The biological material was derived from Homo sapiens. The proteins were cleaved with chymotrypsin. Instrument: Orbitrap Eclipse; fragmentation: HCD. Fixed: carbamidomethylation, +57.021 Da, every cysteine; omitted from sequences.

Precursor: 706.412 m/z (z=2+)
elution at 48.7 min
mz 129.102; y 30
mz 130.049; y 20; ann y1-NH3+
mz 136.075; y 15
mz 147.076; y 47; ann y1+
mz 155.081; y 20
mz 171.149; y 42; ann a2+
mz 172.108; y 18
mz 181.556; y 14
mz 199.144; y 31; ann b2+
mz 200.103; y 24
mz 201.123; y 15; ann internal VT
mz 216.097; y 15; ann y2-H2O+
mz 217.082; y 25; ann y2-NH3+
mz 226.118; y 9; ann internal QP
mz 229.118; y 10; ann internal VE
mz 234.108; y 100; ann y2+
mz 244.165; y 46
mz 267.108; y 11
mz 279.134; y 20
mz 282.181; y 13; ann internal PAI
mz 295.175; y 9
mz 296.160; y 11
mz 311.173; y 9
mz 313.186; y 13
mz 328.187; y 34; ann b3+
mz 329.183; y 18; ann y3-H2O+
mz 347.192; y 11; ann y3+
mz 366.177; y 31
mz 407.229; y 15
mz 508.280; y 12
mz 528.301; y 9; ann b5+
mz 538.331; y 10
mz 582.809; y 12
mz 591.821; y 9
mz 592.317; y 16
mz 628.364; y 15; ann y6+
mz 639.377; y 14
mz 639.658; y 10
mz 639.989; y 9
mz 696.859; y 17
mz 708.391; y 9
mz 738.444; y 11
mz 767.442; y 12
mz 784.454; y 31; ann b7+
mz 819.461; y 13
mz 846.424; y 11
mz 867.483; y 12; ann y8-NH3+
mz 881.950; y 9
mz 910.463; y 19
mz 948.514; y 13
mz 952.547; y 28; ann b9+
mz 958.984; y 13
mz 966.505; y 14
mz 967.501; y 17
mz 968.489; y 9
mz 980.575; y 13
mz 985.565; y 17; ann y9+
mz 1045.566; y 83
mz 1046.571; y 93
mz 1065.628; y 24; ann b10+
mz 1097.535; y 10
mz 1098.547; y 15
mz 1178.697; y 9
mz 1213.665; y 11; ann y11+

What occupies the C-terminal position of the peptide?
It is glutamine (Q).

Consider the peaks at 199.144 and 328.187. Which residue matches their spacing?
A residue mass of 129.043, that of glutamate (E), matches the observed gap of 129.043.

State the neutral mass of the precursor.
1410.809 Da, the result of (m/z minus 1.00728) times 2.

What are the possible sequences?
VVEVTKQPAIISQ
Probability: 99%
Other possibilities: none

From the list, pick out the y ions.
y1, y2, y3, y6, y9 and y11.

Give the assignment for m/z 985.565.
The signal at m/z 985.565 is annotated y9+: the last 9 residues (TKQPAIISQ), charge 1+.

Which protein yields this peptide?
ATP-dependent RNA helicase A (DHX9, Q08211), residues 1111 to 1123.

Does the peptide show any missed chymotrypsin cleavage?
None.